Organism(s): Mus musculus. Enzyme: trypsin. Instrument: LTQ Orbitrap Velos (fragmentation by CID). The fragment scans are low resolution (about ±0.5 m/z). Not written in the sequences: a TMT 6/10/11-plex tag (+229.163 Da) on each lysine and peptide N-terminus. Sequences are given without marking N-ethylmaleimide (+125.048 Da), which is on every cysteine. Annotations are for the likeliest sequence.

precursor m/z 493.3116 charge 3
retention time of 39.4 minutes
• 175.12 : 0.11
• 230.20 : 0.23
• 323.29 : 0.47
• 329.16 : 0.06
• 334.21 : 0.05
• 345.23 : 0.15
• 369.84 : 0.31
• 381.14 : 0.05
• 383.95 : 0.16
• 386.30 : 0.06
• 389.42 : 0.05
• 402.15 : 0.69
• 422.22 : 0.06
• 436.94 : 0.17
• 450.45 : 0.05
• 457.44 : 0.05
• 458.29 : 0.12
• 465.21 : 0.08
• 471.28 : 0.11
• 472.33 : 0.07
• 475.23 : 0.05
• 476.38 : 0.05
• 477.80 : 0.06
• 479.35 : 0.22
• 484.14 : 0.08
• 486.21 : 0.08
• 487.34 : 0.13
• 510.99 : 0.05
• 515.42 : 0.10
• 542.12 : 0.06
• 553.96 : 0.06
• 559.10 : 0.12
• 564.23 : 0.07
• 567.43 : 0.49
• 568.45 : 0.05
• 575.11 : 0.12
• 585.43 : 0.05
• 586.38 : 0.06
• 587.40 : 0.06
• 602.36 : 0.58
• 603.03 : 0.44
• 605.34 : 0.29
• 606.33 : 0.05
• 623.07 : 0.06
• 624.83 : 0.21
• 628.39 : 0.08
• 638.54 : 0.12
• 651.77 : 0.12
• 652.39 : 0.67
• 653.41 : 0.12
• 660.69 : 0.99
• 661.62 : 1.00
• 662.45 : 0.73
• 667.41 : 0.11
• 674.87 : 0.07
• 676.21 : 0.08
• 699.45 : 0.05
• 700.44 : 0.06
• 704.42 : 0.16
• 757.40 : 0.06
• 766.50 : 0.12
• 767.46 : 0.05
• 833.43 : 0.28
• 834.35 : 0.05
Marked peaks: b(7)²⁺ (652.39), y(7)²⁺ (567.43), y(3)²⁺ (323.29), b(3) (605.34), b(5) (833.43), b(4) (704.42), b(1) (345.23), prec-H2O³⁺ (487.34), b(2) (458.29), y(1) (175.12), y(2)-NH3 (515.42), y(3)-NH3 (628.39), y(6)²⁺ (510.99), b(3) iso1 (606.33), b(5) iso1 (834.35)
Candidates, best first: {"DLFVELKR": "99%"}
Molecular formula: C63[13C]8H118N14[15N]2O17
Monoisotopic mass: 1476.9070 Da
Precursor mass error: +4.0 ppm
Share of listed intensity explained: 28%
Protein match: Glypican-4 (Gpc4, P51655)
Location: 141-148